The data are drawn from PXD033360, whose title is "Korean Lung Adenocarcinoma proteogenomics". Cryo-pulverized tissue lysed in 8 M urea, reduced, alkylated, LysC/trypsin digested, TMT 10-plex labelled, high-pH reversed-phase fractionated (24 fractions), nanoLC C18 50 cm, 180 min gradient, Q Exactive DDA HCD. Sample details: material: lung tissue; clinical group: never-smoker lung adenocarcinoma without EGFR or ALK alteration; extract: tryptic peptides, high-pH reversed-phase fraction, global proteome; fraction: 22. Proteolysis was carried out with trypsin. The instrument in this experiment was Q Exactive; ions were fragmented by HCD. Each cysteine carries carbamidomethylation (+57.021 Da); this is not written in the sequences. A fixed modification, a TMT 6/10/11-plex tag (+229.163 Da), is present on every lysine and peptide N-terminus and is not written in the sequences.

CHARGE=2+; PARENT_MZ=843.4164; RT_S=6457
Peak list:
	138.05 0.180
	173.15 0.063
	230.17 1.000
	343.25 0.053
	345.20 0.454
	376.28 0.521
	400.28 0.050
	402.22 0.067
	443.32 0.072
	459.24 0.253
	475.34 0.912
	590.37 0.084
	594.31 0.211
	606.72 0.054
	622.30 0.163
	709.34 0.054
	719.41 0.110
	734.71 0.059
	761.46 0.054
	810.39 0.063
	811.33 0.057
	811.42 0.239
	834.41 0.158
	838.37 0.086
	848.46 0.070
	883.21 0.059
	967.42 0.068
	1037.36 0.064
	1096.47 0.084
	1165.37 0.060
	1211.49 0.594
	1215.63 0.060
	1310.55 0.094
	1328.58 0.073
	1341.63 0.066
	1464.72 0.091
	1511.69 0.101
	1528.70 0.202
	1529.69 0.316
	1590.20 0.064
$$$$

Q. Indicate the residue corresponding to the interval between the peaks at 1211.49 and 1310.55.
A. Gap: 99.06 | Match: valine (V) | Residue mass: 99.07

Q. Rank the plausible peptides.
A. DGGYSEEEDVK 0.99

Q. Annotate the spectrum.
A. 230.17 (intact tag), 345.20 (b1), 376.28 (y1), 402.22 (b2), 459.24 (b3), 475.34 (y2), 590.37 (y3), 594.31 (a4), 622.30 (b4), 709.34 (b5), 719.41 (y4), 810.39 (a6), 834.41 (precursor-H2O^2), 838.37 (b6), 848.46 (y5), 967.42 (b7), 1096.47 (b8), 1211.49 (b9), 1310.55 (b10), 1341.63 (y10)